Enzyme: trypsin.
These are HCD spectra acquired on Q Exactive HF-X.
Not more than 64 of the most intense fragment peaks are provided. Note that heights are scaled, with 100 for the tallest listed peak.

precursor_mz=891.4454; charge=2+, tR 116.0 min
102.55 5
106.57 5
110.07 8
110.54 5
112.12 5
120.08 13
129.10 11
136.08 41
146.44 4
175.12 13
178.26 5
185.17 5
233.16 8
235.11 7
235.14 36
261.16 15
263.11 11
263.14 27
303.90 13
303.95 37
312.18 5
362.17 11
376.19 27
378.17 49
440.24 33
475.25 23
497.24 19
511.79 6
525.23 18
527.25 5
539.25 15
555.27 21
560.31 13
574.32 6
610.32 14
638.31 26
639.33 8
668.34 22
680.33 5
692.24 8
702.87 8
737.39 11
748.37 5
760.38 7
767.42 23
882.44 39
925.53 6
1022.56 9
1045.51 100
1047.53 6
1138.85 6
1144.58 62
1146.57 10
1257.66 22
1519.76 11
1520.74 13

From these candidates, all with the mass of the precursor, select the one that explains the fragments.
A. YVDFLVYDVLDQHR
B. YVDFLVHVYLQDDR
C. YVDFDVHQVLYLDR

It's A: YVDFLVYDVLDQHR.

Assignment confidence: 0.99
Fragment matches: 175.12 y1, 312.18 y2, 440.24 y3, 555.27 y4, 668.34 y5, 767.42 y6, 882.44 y7, 1045.51 y8, 1144.58 y9, 1257.66 y10, 702.87 y11++, 1519.76 y12, 760.38 y12++, 263.14 b2, 378.17 b3, 525.23 b4, 638.31 b5, 737.39 b6, 235.14 a2, 497.24 a4, 610.32 a5, 233.16 internal FL-CO, 261.16 internal FL, 376.19 internal DFL, 475.25 internal VDFL, 110.07 immonium H, 120.08 immonium F, 136.08 immonium Y